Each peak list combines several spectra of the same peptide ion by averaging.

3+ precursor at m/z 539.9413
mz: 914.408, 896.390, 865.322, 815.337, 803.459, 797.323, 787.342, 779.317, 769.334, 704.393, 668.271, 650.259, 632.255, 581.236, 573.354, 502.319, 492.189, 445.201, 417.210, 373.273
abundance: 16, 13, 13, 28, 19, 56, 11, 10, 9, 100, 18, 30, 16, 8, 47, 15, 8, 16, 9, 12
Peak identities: 373.273 (y3) | 445.201 (internal MAEL) | 492.189 (b4-H2O) | 502.319 (y4) | 573.354 (y5) | 581.236 (b5) | 650.259 (b6-H2O) | 668.271 (b6) | 704.393 (y6) | 787.342 (a7) | 797.323 (b7-H2O) | 803.459 (y7) | 815.337 (b7) | 896.390 (b8-H2O) | 914.408 (b8)
First choice: EGWHASFVMAELIK (99%)
PTMs: none | Monoisotopic mass: 1616.8021 Da | Backbone bonds with an ion: 7 of 13 | Order taken from the database: E1-A5, L12-K14

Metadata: In terms of species, the sample is from Zea mays. Fragmentation by CID.